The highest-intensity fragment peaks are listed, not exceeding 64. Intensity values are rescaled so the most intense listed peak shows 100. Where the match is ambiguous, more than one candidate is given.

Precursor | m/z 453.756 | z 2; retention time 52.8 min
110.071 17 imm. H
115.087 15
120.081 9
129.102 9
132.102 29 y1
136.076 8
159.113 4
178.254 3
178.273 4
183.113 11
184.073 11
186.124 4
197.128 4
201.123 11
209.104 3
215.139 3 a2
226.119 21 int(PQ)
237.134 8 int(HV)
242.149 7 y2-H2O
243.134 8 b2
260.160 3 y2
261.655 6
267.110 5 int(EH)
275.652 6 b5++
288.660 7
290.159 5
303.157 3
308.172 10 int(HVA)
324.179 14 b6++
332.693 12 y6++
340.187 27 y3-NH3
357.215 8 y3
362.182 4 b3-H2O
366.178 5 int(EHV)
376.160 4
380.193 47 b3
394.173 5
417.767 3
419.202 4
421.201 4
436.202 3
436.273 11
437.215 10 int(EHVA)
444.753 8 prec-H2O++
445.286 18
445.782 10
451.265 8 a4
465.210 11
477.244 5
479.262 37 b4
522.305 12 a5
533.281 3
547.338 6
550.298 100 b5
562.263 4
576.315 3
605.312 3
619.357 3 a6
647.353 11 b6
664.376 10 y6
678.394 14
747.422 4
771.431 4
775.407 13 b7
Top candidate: LEHVAPQL, 0.99
Modifications: none
Share of listed intensity explained: 65%
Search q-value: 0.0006
Protein match: Signal-induced proliferation-associated protein 1 (SIPA1, Q96FS4)
Precursor neutral mass: 905.497 Da
Residues whose order the peaks leave open: L1-E2

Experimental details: The specimen is from Homo sapiens. The sample: clinical group: acute myeloid leukemia; extract: HLA-bound peptides (immunoprecipitation). Note that the peptides were measured with no protease digestion. For these spectra the fragmentation method was HCD.